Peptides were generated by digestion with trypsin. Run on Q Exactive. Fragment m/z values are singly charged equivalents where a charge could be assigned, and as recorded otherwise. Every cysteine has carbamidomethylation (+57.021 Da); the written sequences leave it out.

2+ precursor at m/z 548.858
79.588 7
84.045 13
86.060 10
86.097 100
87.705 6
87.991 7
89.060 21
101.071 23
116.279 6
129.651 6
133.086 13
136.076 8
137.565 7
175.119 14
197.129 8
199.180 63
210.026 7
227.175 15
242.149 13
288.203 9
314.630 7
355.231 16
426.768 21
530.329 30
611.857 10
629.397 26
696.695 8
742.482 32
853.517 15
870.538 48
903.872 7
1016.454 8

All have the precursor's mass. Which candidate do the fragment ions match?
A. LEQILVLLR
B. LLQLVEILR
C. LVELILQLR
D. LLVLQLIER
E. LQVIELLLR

Option: B; peptide: LLQLVEILR. The b and y ions that match come to 2 for A, 8 for B, 2 for C, 4 for D and 3 for E.

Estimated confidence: confident
Marked peaks: immonium E-H2O 84.045; immonium L/I 86.097; immonium Q 101.071; y1 175.119; a2 199.180; b2 227.175; int(LQ) 242.149; y2 288.203; b3 355.231; y7-H2O^2 426.768; y4 530.329; y5 629.397; y6 742.482; y7-NH3 853.517; y7 870.538